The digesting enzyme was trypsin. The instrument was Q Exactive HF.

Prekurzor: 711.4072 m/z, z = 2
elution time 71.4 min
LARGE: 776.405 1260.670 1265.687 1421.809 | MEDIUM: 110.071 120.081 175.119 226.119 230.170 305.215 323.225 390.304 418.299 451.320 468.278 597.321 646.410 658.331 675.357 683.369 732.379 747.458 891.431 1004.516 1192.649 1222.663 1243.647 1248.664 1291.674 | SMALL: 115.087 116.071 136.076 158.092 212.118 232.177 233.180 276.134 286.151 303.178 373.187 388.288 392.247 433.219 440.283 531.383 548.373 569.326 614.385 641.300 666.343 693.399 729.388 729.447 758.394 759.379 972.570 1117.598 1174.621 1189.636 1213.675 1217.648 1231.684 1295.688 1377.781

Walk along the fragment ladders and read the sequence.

The 2+ precursor at m/z 711.4072 corresponds to a neutral mass of 1420.800 Da.

Series: y; read from: C-terminus; start: water plus a proton (19.018):
y1 175.119: +156.101 = R
y2 303.178: +128.059 = Q
y ion 675.357: +372.179 = unidentified residues
y ion 776.405: +101.048 = T
y ion 891.431: +115.026 = D
y ion 1004.516: +113.085 = L/I
Difference between MH+ and the last y ion: 417.29 = L/I with the terminal +304.21

The b-ion series, read from the N-terminus, with a start of 1.007 (one proton):
b1 418.299: +417.292 = L/I with the terminal +304.21
b2 531.383: +113.084 = L/I
b3 646.410: +115.027 = D
b4 747.458: +101.048 = T
b6 972.570: +225.112 = a gap that could be P + Q
Subtract the last b ion from the whole peptide (MH+, less water): 431.23 = unidentified residues

b 972.570 plus y 303.178 differs from the neutral mass plus two protons by 147.07 = F

So far the sequence reads [+304.2071]-LLDT[gap 225.112]FQR, with masses in place of the unread parts. Each L may be isoleucine.

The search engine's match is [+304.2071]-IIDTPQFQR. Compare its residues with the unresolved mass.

PQ accounts for the 225.112 gap (calc. 225.111).
Whole peptide: calculated 1420.800 Da, measured 1420.800.

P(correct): 99%
Assignments: precursor 1421.81, y(6) 776.41, b(3) 646.41, b(1) 418.30, b(4) 747.46, y(8) 1004.52, tag ion 305.22, y(1) 175.12, y(5) 675.36, a(1) 390.30, y(5)-NH3 658.33, immonium F 120.08, y(7) 891.43, b(6) 972.57, b(2) 531.38, y(6)-NH3 759.38, y(2)-NH3 286.15, y(3)-NH3 433.22, internal PQF 373.19, y(1)-NH3 158.09, b(4)-H2O 729.45, y(6)-H2O 758.39, y(2) 303.18